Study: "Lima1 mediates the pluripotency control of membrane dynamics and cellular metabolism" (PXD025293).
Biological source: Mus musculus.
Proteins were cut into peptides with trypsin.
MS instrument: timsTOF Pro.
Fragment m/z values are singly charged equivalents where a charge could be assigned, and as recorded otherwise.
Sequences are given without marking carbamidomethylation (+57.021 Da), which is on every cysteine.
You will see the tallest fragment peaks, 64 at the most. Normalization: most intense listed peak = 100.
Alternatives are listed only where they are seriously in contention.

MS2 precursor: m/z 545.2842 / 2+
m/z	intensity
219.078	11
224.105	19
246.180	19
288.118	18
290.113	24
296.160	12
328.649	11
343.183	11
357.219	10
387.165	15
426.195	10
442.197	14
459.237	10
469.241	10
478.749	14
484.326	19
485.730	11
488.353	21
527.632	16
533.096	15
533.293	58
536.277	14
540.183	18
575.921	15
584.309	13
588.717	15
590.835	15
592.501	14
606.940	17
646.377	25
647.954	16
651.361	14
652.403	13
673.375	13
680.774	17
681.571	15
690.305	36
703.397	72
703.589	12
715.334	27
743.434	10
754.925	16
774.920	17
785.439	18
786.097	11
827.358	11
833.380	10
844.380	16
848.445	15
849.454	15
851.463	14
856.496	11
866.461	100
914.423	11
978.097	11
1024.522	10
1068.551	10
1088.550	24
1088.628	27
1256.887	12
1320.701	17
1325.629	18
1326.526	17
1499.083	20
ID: GPS(-h2o)YGLSAEVK (confidence 0.85); alternatively anything else (confidence 0.15)
Elemental formula: C49H76N12O16
Monoisotopic mass: 1088.5502 Da
Share of listed intensity explained: 38%
Precursor neutral mass: 1088.554 Da
Fragment ions: {"224.11": "b3", "246.18": "y2", "288.12": "int SAE", "290.11": "int S(-h2o)YG", "387.17": "b4", "459.24": "y9-H2O^2", "533.29": "y5", "536.28": "p-H2O^2", "646.38": "y6", "703.40": "y7", "715.33": "b8", "844.38": "b9", "848.45": "y8-H2O", "849.45": "y8-H2O+i", "866.46": "y8"}